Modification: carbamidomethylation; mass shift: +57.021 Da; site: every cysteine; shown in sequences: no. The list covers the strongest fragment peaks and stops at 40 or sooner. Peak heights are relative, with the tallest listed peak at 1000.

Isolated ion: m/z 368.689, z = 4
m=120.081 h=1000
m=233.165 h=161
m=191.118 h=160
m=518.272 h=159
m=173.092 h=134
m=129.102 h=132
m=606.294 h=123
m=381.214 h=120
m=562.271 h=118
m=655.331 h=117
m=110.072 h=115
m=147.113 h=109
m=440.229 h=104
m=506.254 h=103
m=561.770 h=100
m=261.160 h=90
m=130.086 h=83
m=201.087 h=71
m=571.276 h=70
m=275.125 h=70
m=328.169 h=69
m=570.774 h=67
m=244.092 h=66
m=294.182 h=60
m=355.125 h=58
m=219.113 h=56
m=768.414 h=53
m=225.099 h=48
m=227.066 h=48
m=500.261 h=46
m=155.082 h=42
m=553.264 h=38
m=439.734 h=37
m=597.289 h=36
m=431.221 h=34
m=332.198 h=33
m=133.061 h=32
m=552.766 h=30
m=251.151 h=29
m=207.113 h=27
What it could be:
- IFAEDQLHHSFK - near certain, 99%
Molecular formula: C68H98N18O19
Explained intensity: 88%
Order not fixed by the main ion series: I1-F2, D5-Q6
Annotated peaks: H immonium at 110.072 | F immonium at 120.081 | y1-18 at 129.102 | y1-17 at 130.086 | y1 at 147.113 | int AE-28 at 173.092 | int AE at 201.087 | y5^3 at 219.113 | int HS at 225.099 | a2 at 233.165 | int DQ at 244.092 | int LH at 251.151 | b2 at 261.160 | int HH at 275.125 | y2 at 294.182 | y5^2 at 328.169 | b3 at 332.198 | y3 at 381.214 | y7-18^2 at 439.734 | y7-17^2 at 440.229 | y4-18 at 500.261 | y8^2 at 506.254 | y4 at 518.272 | y9-18^2 at 561.770 | y9-18^2 iso1 at 562.271 | y9^2 at 570.774 | y9^2 iso1 at 571.276 | y10-18^2 at 597.289 | y10^2 at 606.294 | y5 at 655.331 | y6 at 768.414

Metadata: Species of origin: Homo sapiens. Spectra were acquired by HCD fragmentation.